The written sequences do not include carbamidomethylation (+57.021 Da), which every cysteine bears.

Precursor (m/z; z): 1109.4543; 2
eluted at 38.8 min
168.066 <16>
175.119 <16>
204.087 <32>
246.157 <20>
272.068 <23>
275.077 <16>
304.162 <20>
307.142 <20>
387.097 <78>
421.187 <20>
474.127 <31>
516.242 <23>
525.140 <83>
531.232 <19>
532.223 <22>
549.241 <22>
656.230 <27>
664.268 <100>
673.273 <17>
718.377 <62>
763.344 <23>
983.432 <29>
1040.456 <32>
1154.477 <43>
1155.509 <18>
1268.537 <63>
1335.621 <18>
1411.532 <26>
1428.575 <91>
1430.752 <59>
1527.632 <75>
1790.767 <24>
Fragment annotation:
b2-NH3	272.068
y2	307.142
b3-NH3	387.097
y3	421.187
b4-NH3	474.127
y4-H2O	531.232
y4-NH3	532.223
y4	549.241
y5	664.268
b6-H2O	673.273
y6	763.344
y8	983.432
y9	1040.456
y10	1154.477
y11	1268.537
y12-NH3	1411.532
y12	1428.575
y13	1527.632
Best match: QCDSSIVCNNGGYVDQNCK
Chance of being right: 99%
Could also be: none close
PTMs: only the fixed ones
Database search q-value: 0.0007

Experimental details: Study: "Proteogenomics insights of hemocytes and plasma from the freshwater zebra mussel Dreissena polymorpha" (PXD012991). Organism: Dreissena polymorpha. Cleavage enzyme: trypsin. MS used: Q Exactive.